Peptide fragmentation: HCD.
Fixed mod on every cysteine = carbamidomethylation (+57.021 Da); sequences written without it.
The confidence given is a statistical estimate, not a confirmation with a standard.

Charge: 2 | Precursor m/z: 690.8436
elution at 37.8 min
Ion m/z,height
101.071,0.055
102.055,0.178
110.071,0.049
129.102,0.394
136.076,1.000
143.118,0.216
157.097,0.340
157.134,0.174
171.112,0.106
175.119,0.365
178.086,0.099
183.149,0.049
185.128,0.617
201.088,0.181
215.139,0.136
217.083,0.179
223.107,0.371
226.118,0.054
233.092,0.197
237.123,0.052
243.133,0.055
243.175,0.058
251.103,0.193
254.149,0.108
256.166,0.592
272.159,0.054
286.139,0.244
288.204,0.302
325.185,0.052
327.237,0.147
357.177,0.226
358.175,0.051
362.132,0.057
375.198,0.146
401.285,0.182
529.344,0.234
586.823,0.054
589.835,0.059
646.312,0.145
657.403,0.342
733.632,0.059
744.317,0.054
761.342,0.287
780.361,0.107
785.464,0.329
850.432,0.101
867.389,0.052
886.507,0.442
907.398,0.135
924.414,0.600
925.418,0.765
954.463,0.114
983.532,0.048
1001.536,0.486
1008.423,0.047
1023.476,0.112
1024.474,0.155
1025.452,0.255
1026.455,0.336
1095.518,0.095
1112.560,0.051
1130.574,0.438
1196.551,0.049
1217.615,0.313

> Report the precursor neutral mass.
With 1.00728 as the proton mass, (m/z − 1.00728) × 2 = 1379.673 Da.

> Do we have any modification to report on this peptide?
Modifications to report: none.

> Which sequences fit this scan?
YSEDTQQQIIR
Estimated probability: 0.99

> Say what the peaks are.
Y immonium	136.076
y8	1001.536
y7	886.507
y9	1130.574
a2	223.107
y1	175.119
y5	657.403
y6	785.464
y10	1217.615
y2	288.204
y4	529.344
b2-H2O	233.092
b2	251.103
y3	401.285
E immonium	102.055
b3-H2O	362.132
Q immonium	101.071
y9-H2O	1112.560
y8-H2O	983.532

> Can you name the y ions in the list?
y1, y2, y3, y4, y5, y6, y7, y8, y9 and y10.